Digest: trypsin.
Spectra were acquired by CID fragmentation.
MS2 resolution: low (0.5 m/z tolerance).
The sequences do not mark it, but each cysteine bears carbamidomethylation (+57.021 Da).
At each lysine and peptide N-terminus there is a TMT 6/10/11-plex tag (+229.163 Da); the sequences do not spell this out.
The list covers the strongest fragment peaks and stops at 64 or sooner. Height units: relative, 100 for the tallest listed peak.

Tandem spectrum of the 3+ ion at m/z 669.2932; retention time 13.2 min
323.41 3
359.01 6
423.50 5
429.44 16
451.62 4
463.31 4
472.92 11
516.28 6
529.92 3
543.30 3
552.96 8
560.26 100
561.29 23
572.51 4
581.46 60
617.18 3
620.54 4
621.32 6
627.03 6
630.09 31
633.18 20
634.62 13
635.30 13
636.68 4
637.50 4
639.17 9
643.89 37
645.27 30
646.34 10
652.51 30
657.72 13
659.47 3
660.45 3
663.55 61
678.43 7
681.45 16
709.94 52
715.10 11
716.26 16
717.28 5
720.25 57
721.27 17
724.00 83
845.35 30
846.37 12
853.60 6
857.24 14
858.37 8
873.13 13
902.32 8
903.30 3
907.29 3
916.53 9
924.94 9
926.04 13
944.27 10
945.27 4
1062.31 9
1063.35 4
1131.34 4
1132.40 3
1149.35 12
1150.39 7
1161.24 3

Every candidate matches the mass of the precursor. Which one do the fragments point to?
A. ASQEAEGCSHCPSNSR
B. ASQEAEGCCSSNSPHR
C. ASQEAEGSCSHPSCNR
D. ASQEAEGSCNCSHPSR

It is A, ASQEAEGCSHCPSNSR. b and y ions matched to peaks: 23 for A, 14 for B, 15 for C and 16 for D.

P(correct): 99%
Peak labels: 463.31 y4, 472.92 y8^2+, 516.28 b3, 552.96 y9^2+, 560.26 y5, 561.29 y5 isotope, 581.46 y10^2+, 636.68 y11-18^2+, 643.89 b10^2+, 645.27 b4, 646.34 b4 isotope, 663.55 precursor-18^3+, 681.45 y12^2+, 716.26 b5, 717.28 b5 isotope, 720.25 y6, 721.27 y6 isotope, 724.00 b11^2+, 845.35 b6, 846.37 b6 isotope, 857.24 y7, 858.37 y7 isotope, 873.13 b14^2+, 902.32 b7, 903.30 b7 isotope, 907.29 b15-18^2+, 916.53 b15^2+, 944.27 y8, 945.27 y8 isotope, 1062.31 b8, 1063.35 b8 isotope, 1149.35 b9, 1150.39 b9 isotope, 1161.24 y10